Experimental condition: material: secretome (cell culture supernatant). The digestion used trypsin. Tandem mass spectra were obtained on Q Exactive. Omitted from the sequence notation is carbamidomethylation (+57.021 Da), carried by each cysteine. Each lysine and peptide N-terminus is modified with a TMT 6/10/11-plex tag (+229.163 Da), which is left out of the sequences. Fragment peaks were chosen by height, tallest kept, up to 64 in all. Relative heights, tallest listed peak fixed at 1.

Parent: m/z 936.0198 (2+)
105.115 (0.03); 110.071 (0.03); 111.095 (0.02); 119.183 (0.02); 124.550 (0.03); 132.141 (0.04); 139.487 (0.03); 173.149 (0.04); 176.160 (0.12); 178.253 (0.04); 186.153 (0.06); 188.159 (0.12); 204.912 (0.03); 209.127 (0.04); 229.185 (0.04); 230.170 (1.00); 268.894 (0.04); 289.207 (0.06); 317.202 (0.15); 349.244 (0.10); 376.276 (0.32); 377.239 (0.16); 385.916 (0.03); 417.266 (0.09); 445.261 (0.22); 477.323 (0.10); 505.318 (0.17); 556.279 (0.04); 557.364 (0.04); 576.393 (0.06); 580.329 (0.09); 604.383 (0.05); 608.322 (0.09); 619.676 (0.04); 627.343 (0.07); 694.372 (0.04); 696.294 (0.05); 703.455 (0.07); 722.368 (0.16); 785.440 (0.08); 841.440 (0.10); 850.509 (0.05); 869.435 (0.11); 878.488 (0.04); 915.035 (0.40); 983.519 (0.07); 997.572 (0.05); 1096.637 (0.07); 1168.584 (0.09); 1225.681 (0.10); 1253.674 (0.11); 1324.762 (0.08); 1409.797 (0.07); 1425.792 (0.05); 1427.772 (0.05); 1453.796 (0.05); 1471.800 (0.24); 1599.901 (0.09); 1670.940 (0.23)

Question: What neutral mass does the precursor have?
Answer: First m/z − 1.00728, then × 2: 1870.025 Da.

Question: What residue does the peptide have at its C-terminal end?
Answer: Lysine (K).

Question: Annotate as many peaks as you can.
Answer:
| m/z | ion |
|---|---|
| 376.276 | y1 +K |
| 505.318 | y2 +E |
| 604.383 | y3 +V |
| 703.455 | y4 +V |
| 317.202 | b1 +S |
| 445.261 | b2 +Q |
| 608.322 | b3 +Y |
| 722.368 | b4 +N |
| 869.435 | b5 +F |
| 1168.584 | b8 +IAD |
| 289.207 | a1 |
| 417.266 | a2 |
| 580.329 | a3 |
| 694.372 | a4 |
| 841.440 | a5 |
| 230.170 | intact tag |

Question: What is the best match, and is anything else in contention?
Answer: SQYNFIADVVEK (0.99)

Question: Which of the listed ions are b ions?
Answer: b1, b2, b3, b4, b5 and b8.

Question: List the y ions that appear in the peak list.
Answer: y1, y2, y3 and y4.

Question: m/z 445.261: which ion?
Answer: What appears at m/z 445.261 is b2, namely the first 2 residues (SQ), charge 1+.